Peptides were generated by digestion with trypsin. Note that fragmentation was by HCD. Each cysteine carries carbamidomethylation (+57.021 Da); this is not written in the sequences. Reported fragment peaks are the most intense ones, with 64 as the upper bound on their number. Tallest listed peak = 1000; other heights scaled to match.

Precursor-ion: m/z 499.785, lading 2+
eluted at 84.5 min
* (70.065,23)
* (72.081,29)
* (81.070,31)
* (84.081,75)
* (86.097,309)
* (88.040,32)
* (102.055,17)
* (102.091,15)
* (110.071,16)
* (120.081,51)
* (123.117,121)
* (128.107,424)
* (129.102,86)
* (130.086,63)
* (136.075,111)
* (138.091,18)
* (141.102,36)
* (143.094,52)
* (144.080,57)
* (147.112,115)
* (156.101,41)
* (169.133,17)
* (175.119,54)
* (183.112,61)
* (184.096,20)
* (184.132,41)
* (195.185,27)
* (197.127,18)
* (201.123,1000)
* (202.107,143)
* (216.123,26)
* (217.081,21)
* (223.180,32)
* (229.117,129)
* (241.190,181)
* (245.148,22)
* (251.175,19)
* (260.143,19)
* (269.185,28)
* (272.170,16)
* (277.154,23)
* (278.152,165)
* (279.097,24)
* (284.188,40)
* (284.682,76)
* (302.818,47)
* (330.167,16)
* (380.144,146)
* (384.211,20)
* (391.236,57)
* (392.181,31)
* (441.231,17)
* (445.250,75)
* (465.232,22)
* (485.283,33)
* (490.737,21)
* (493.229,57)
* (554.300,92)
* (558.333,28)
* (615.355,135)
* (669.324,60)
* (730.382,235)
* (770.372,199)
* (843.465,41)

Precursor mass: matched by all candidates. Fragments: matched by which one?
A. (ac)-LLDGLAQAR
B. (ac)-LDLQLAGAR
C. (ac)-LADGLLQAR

A
Series b and y, matched ions: 10 for A, 5 for B and 3 for C.

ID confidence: high
Explained peaks: 128.107 a1, 86.097 Imm-L/I, 730.382 y7, 241.190 a2, 615.355 y6, 445.250 y4, 175.119 y1, 843.465 y8, 156.101 b1, 88.040 Imm-D, 558.333 y5, 269.185 b2, 384.211 b3, 251.175 b2-H2O, 441.231 b4